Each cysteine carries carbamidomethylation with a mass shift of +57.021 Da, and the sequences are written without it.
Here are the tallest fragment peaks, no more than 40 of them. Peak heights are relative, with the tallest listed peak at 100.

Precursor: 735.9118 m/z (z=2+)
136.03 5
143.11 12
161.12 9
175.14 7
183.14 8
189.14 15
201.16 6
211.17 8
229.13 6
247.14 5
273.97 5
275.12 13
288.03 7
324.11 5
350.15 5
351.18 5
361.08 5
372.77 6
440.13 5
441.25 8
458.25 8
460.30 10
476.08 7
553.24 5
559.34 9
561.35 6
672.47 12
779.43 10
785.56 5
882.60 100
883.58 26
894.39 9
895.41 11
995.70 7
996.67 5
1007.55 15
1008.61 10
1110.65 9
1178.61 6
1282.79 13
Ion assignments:
- y8, 882.60
- y8 iso1, 883.58
- b2, 189.14
- y12, 1282.79
- y6, 672.47
- y4, 460.30
- b9-H2O, 894.39
- y5, 559.34
- y10, 1110.65
- a2, 161.12
- b5-H2O, 458.25
- y9, 995.70
- y1, 175.14
- b5, 476.08
- a6, 561.35
- y7, 785.56
- b4, 361.08
- y9 iso1, 996.67
Proposed peptides:
1. STGDDLPILVLTAR, very high, 99%
Mods: none
Theoretical neutral mass: 1469.8090 Da
Matched intensity: 61%
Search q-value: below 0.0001
Source protein: Response regulator MprA (mprA, A0R3I8)
Residues: 70-83
Species: Mycolicibacterium smegmatis
Precursor neutral mass: 1469.809 Da

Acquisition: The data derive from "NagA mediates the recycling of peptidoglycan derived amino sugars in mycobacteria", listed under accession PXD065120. Taxon: Mycolicibacterium smegmatis. Digestion enzyme: trypsin. What were the spectra measured on? Orbitrap Fusion. Low-resolution MS/MS; allow 0.5 m/z on fragment masses.